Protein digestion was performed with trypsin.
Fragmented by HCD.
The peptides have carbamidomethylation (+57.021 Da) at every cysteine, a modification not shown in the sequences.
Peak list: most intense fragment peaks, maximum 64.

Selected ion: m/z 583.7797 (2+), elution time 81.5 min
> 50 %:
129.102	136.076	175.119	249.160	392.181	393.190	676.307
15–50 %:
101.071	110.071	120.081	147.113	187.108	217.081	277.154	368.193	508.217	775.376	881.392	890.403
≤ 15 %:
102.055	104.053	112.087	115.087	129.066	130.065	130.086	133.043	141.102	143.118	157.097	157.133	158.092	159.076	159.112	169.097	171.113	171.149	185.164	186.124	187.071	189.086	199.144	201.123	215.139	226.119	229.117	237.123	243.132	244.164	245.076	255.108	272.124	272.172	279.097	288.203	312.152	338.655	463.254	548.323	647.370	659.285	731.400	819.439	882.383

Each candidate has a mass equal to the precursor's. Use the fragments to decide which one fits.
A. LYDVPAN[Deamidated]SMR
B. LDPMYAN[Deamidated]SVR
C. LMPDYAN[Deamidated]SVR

LYDVPAN[Deamidated]SMR (A). The b and y ion matches total 9 for A, 2 for B and 1 for C.

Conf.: 99%
Ions assigned:
y1	175.12
y3	393.19
y4	508.22
y6	676.31
y6++	338.66
y7	775.38
y8	890.40
b2	277.15
b3	392.18
y1-NH3	158.09
y6-NH3	659.29
a2	249.16
int. PA-CO	141.10
int. AN[Deamidated]-CO	159.08
int. PA	169.10
int. AN[Deamidated]	187.07
int. YD	279.10
int. DVP	312.15
M immonium	104.05
R-NH3 immonium	112.09
Y immonium	136.08